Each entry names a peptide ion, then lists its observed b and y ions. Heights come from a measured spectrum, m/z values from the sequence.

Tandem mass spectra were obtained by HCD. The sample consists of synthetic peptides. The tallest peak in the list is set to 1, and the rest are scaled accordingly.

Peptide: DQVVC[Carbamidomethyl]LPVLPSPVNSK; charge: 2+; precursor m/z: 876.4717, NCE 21
234.14|0.02(y2) 244.09|0.16(b2) 343.16|0.32(b3) 348.19|0.03(y3) 442.23|0.22(b4)
544.31|0.06(y5) 602.26|0.15(b5) 705.39|0.05(y13++) 715.34|0.44(b6) 728.39|0.39(y7)
754.93|0.04(y14++) 841.48|0.15(y8) 911.47|0.07(b8) 940.55|0.02(y9) 1024.55|0.20(b9)
1037.60|1.00(y10) 1150.68|0.15(y11) 1208.63|0.03(b11) 1310.71|0.32(y12) 1409.78|0.13(y13)
1508.85|0.02(y14)

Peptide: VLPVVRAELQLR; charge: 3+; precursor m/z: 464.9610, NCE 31
175.12|0.03(y1) 213.16|0.05(b2) 416.26|0.01(y3) 492.80|0.19(y8++) 529.35|0.02(y4)
542.34|0.24(y9++) 590.86|1.00(y10++) 647.40|0.02(y11++) 729.43|0.02(y6)

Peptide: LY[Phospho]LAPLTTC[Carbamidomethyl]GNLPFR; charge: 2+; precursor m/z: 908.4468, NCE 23
357.12|0.19(b2) 419.24|0.19(y3) 470.21|0.43(b3) 541.24|0.64(b4) 638.33|0.18(y11++)
673.85|0.07(y12++) 703.39|0.02(y6) 730.39|0.02(y13++) 751.38|0.03(b6) 852.43|0.03(b7)
863.42|0.03(y7) 964.47|0.13(y8) 1065.51|0.16(y9) 1275.65|1.00(y11) 1284.57|0.03(b11)
1346.69|0.15(y12) 1397.65|0.08(b12) 1459.77|0.09(y13)

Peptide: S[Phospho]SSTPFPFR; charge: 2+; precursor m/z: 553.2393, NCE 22
175.12|0.02(y1) 255.04|0.05(b2) 322.19|0.01(y2) 332.18|0.13(y5++) 382.71|0.04(y6++)
419.24|0.20(y3) 443.12|0.10(b4) 566.31|0.05(y4) 663.36|1.00(y5) 687.24|0.03(b6)
764.41|0.09(y6) 851.44|0.08(y7)